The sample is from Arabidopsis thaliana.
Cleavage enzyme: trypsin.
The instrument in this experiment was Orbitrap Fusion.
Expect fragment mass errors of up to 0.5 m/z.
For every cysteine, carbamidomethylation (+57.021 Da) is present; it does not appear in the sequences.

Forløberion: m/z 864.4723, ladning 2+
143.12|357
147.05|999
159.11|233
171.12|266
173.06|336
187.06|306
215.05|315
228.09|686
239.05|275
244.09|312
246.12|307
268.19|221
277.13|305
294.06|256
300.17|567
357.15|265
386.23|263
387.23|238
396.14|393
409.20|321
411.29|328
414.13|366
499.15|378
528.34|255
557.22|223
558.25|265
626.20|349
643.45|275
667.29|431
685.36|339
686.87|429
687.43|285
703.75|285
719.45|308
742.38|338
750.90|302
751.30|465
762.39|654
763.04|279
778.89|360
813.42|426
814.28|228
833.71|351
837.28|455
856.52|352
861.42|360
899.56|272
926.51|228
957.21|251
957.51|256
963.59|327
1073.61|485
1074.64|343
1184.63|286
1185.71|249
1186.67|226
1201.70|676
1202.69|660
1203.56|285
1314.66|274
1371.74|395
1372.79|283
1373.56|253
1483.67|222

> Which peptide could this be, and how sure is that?
GGLEGIQFIKFEYVK
How sure: 99%

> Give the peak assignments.
147.05 is y1, 246.12 is y2, 409.20 is y3, 685.36 is y5, 813.42 is y6, 926.51 is y7, 1073.61 is y8, 1201.70 is y9, 1314.66 is y10, 1371.74 is y11, 686.87 is y11++, 750.90 is y12++, 228.09 is b3, 357.15 is b4, 414.13 is b5, 528.34 is y8-H2O++, 1184.63 is y9-NH3, 1483.67 is y12-NH3, 396.14 is b5-H2O, 386.23 is a5, 814.28 is y6 M+1, 1074.64 is y8 M+1, 1185.71 is y9-NH3 M+1, 1372.79 is y11 M+1

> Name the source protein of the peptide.
Jacalin-related lectin 11 (JAL11, Q5XF82), residues 32 to 46 (shared; other genes: 7).

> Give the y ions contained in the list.
y1, y2, y3, y5, y6, y7, y8, y9, y10, y11 and y12.

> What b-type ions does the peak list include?
b3, b4 and b5.